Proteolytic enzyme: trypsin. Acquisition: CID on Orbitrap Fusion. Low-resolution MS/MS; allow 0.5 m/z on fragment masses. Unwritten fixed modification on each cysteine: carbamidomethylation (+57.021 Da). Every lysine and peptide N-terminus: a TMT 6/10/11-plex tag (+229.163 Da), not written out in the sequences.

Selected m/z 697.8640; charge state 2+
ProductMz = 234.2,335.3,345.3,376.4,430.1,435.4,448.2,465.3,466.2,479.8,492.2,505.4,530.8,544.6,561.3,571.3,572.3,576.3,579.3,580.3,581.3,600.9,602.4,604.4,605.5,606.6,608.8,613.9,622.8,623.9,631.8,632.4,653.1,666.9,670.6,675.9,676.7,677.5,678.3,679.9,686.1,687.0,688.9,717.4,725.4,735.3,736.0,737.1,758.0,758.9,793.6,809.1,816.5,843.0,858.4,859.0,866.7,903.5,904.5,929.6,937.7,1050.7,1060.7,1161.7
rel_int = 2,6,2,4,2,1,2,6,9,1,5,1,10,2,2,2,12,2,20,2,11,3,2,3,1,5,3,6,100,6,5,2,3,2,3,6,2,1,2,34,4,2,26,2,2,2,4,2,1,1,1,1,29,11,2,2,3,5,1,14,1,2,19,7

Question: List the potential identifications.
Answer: DFPGAVLMTTN (confidence 0.99)

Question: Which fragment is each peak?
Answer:
  234.2 y2
  335.3 y3
  466.2 y4
  492.2 b2
  571.3 b3-H2O
  572.3 b3-NH3
  579.3 y5
  580.3 y5 isotope
  678.3 y6
  688.9 precursor-H2O++
  717.4 b5
  816.5 b6
  903.5 y9
  904.5 y9 isotope
  929.6 b7
  1050.7 y10
  1060.7 b8
  1161.7 b9

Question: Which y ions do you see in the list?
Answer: y2, y3, y4, y5, y6, y9 and y10.